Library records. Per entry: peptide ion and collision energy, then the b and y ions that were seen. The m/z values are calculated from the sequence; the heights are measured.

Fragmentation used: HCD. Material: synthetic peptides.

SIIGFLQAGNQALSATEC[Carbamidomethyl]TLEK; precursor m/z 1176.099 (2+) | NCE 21
147.113,77 <y(1)>; 201.123,58 <b(2)>
276.155,188 <y(2)>; 314.207,44 <b(3)>
371.229,59 <b(4)>; 389.239,151 <y(3)>
490.287,194 <y(4)>; 518.297,226 <b(5)>
631.381,290 <b(6)>; 650.318,241 <y(5)>
759.440,352 <b(7)>; 779.360,212 <y(6)>
830.477,462 <b(8)>; 860.912,83 <y(16)++>
880.408,455 <y(7)>; 887.499,121 <b(9)>
917.454,187 <y(17)++>; 951.445,320 <y(8)>
990.988,129 <y(18)++>; 1001.541,122 <b(10)>
1019.499,487 <y(19)++>; 1038.477,1000 <y(9)>
1076.041,494 <y(20)++>; 1129.600,305 <b(11)>
1132.583,16 <y(21)++>; 1151.561,417 <y(10)>
1200.637,255 <b(12)>; 1222.598,380 <y(11)>
1313.721,429 <b(13)>; 1350.657,161 <y(12)>
1400.753,120 <b(14)>; 1464.700,135 <y(13)>
1471.790,99 <b(15)>; 1521.721,630 <y(14)>
1572.838,67 <b(16)>; 1592.758,490 <y(15)>
1701.881,66 <b(17)>; 1720.817,279 <y(16)>
1833.901,98 <y(17)>; 1861.911,29 <b(18)>
1962.959,27 <b(19)>; 1980.969,18 <y(18)>

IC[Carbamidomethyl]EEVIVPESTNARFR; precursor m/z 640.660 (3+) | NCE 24
175.119,1 <y(1)>; 274.122,238 <b(2)>
403.165,62 <b(3)>; 426.228,9 <y(7)++>
490.749,2 <y(8)++>; 532.207,61 <b(4)>
539.275,138 <y(9)++>; 588.810,161 <y(10)++>
631.276,62 <b(5)>; 645.352,416 <y(11)++>
694.886,248 <y(12)++>; 744.360,17 <b(6)>
759.407,307 <y(13)++>; 823.928,1000 <y(14)++>
843.428,12 <b(7)>; 903.944,240 <y(15)++>

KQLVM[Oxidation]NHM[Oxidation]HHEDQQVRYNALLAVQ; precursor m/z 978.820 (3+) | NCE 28
147.076,1000 <y(1)>; 246.145,590 <y(2)>
257.161,30 <b(2)>; 317.182,80 <y(3)>
370.245,62 <b(3)>; 430.266,54 <y(4)>
469.313,32 <b(4)>; 644.806,27 <b(10)++>
709.327,64 <b(11)++>; 766.840,97 <b(12)++>
867.451,49 <b(7)>; 1034.505,34 <y(17)++>
1151.545,42 <b(9)>; 1161.037,48 <b(18)++>
1196.555,87 <b(19)++>; 1253.097,151 <b(20)++>
1309.639,118 <b(21)++>; 1345.158,303 <b(22)++>
1394.692,112 <b(23)++>

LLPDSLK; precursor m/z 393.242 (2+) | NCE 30
147.113,123 <y(1)>; 227.175,170 <b(2)>
260.197,45 <y(2)>; 280.158,271 <y(5)++>
336.700,11 <y(6)++>; 347.229,111 <y(3)>
462.256,67 <y(4)>; 559.309,1000 <y(5)>
672.393,42 <y(6)>

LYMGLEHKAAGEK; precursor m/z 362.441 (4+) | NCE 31
147.113,344 <y(1)>; 247.473,10 <y(7)+++>
276.155,44 <y(2)>; 277.155,69 <b(2)>
333.177,169 <y(3)>; 347.189,9 <y(10)+++>
370.706,393 <y(7)++>; 390.869,5 <y(11)+++>
391.202,22 <b(11)+++>; 404.214,207 <y(4)>
435.227,142 <y(8)++>; 475.251,481 <y(5)>
491.769,121 <y(9)++>; 520.280,1000 <y(10)++>
585.800,293 <y(11)++>; 586.300,207 <b(11)++>
603.346,347 <y(6)>; 740.405,267 <y(7)>
869.448,146 <y(8)>; 982.532,8 <y(9)>
1039.553,30 <y(10)>

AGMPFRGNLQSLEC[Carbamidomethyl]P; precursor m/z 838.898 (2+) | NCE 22
116.071,58 <y(1)>; 276.101,544 <y(2)>
405.144,174 <y(3)>; 605.260,114 <y(5)>
636.830,54 <b(12)++>; 701.351,382 <b(13)++>
709.348,143 <y(12)++>; 781.366,1000 <b(14)++>
944.477,69 <b(9)>; 1072.536,231 <b(10)>
1159.568,127 <b(11)>; 1272.652,192 <b(12)>
1401.694,419 <b(13)>

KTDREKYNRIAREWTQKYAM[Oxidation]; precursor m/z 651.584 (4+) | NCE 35
166.053,1000 <y(1)>; 173.092,316 <b(3)++>
230.150,9 <b(2)>; 237.090,407 <y(2)>
345.177,24 <b(3)>; 400.154,44 <y(3)>
501.278,25 <b(4)>; 511.287,35 <b(12)+++>
528.249,18 <y(4)>; 554.301,48 <b(13)+++>
596.315,91 <b(9)++>; 616.327,49 <b(14)+++>
630.321,81 <b(5)>; 650.010,34 <b(15)+++>
658.672,32 <y(15)+++>; 692.696,183 <b(16)+++>
735.394,792 <b(17)+++>; 753.720,24 <y(17)+++>
758.416,28 <b(6)>; 789.749,180 <b(18)+++>
813.428,191 <b(19)+++>; 1038.540,33 <b(16)++>

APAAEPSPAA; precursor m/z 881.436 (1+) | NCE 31
161.092,11 <y(2)>; 169.097,217 <b(2)>
240.134,235 <b(3)>; 258.145,1000 <y(3)>
311.171,185 <b(4)>; 345.177,141 <y(4)>
440.214,463 <b(5)>; 442.230,688 <y(5)>
537.267,48 <b(6)>; 571.272,40 <y(6)>
624.299,162 <b(7)>; 642.309,14 <y(7)>
713.346,4 <y(8)>; 721.352,10 <b(8)>
792.389,55 <b(9)>; 810.399,44 <y(9)>

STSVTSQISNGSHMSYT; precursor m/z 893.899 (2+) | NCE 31
189.087,384 <b(2)>; 276.119,204 <b(3)>
283.129,137 <y(2)>; 375.187,156 <b(4)>
476.235,234 <b(5)>; 501.201,54 <y(4)>
563.267,76 <b(6)>; 638.260,391 <y(5)>
656.285,62 <y(12)++>; 691.326,68 <b(7)>
725.292,118 <y(6)>; 782.314,278 <y(7)>
804.410,110 <b(8)>; 896.357,277 <y(8)>
983.389,1000 <y(9)>; 1096.473,580 <y(10)>
1224.531,195 <y(11)>; 1286.597,52 <b(13)>
1311.563,594 <y(12)>; 1412.611,824 <y(13)>
1504.670,62 <b(15)>; 1511.679,63 <y(14)>
1598.712,53 <y(15)>

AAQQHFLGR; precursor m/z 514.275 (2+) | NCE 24
143.081,168 <b(2)>; 175.119,86 <y(1)>
232.140,378 <y(2)>; 271.140,296 <b(3)>
315.180,56 <y(5)++>; 345.224,307 <y(3)>
379.209,76 <y(6)++>; 399.199,187 <b(4)>
443.238,638 <y(7)++>; 478.757,552 <y(8)++>
492.293,636 <y(4)>; 536.258,336 <b(5)>
629.352,1000 <y(5)>; 683.326,221 <b(6)>
757.410,763 <y(6)>; 796.410,255 <b(7)>
853.432,71 <b(8)>; 885.469,245 <y(7)>

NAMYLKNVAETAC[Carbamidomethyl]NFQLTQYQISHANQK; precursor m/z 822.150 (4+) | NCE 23
147.113,84 <y(1)>; 186.087,318 <b(2)>
317.128,279 <b(3)>; 480.191,90 <b(4)>
503.263,134 <b(9)++>; 567.784,82 <b(10)++>
593.275,97 <b(5)>; 618.308,56 <b(11)++>
653.827,71 <b(12)++>; 659.331,171 <y(11)++>
660.651,153 <y(16)+++>; 684.330,151 <y(17)+++>
684.342,151 <y(6)>; 715.873,102 <y(12)++>
718.013,55 <y(18)+++>; 779.902,363 <y(13)++>
797.426,59 <y(7)>; 835.413,131 <b(7)>
853.436,311 <y(14)++>; 898.442,83 <y(23)+++>
910.458,430 <y(15)++>; 925.485,74 <y(8)>
928.427,60 <b(16)++>; 934.482,155 <b(8)>
936.136,66 <y(24)+++>; 990.473,1000 <y(16)++>
990.491,1000 <y(25)+++>; 1005.519,183 <b(9)>
1025.992,458 <y(17)++>; 1034.171,196 <y(26)+++>
1035.493,139 <b(18)++>; 1076.516,285 <y(18)++>
1088.548,89 <y(9)>; 1134.561,127 <b(10)>
1141.037,241 <y(19)++>; 1176.556,134 <y(20)++>
1216.607,83 <y(10)>; 1306.646,88 <b(12)>
1558.797,51 <y(13)>

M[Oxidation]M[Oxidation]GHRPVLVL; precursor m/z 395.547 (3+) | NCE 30
132.102,511 <y(1)>; 231.170,48 <y(2)>
295.078,49 <b(2)>; 323.133,83 <b(5)++>
352.100,9 <b(3)>; 371.660,83 <b(6)++>
421.194,1000 <b(7)++>; 477.736,658 <b(8)++>
489.158,20 <b(4)>; 527.270,48 <b(9)++>
645.260,72 <b(5)>; 841.381,88 <b(7)>
954.465,125 <b(8)>